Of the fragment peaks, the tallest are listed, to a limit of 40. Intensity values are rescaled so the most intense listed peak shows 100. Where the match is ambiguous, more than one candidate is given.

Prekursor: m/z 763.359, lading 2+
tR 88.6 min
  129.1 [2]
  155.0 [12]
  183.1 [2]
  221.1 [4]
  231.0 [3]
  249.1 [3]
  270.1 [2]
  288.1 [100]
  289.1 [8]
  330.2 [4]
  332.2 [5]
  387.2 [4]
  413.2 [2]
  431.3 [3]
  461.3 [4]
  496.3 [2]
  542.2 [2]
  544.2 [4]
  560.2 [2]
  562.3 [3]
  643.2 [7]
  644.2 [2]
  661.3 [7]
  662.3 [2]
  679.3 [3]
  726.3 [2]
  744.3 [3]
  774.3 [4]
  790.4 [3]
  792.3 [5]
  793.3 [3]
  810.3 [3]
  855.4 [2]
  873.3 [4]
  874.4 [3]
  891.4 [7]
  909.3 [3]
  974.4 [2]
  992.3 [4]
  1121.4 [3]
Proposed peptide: TFTVTEMVTEVPGD
Certainty: 90%
PTMs: none
Molecular formula: C66H104N14O25S
Bond coverage: 6 of 13
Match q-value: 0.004
Species: Streptococcus sp.
Termini: one end was not made by the enzyme
Order not shown by the fragments: T1-F2, T3-E6, T9-E10, P12-D14
Marked peaks:
mz,ion
221.1,a2
231.0,b2-H2O
249.1,b2
270.1,y3-H2O
288.1,y3
332.2,b3-H2O
387.2,y4
431.3,b4-H2O
661.3,b6-H2O
679.3,b6
792.3,b7-H2O
793.3,b7-H2O isotope
810.3,b7
891.4,b8-H2O
909.3,b8
1121.4,b10-H2O

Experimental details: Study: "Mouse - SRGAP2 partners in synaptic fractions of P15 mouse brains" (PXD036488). The biological material was derived from Mus musculus. The sample: strain: Swiss; material: brain synaptic membrane fraction; time: postnatal day 15; extract: co-immunoprecipitation, on-bead tryptic digest. Digestion was done with trypsin. Instrument used: Orbitrap Fusion. Fragmentation used: HCD. MS2 resolution: low (0.5 m/z tolerance).